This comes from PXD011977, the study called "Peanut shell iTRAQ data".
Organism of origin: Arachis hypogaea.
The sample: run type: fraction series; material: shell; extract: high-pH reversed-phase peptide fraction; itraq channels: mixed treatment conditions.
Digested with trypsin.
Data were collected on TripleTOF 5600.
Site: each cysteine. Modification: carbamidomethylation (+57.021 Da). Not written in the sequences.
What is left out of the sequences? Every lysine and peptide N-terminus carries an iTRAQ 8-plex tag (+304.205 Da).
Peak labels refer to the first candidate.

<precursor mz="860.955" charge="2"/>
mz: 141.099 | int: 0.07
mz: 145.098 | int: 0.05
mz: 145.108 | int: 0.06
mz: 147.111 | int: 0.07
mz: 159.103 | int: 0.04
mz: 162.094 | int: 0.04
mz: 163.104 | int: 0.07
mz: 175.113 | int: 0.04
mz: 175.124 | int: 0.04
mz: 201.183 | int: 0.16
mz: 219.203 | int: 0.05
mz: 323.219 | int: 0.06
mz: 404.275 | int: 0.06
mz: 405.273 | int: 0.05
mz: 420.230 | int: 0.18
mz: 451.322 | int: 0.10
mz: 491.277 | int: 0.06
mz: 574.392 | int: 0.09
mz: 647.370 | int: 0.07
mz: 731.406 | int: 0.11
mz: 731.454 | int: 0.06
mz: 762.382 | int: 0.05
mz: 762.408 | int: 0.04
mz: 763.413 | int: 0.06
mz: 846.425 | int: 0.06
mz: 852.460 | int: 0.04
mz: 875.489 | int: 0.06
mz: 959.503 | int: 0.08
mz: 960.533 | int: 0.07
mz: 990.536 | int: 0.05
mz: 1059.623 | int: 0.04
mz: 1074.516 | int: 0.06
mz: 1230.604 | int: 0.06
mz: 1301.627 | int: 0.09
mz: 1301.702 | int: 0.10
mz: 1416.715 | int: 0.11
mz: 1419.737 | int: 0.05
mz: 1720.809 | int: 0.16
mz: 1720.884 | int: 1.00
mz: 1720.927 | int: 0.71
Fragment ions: 731.406 y7; 959.503 y9; 647.370 b4; 491.277 b2; 846.425 y8; 875.489 b6; 762.382 b5
Likeliest peptide: DAGVDIDAGSELVR
How sure: 90%
Modifications: only the fixed ones
Calculated monoisotopic mass: 1719.8946 Da
Matched intensity: 11%
Bond coverage: 5 of 13
Neutral mass: 1719.895 Da
Order taken from the database: D1-A2, G3-V4, A8-R14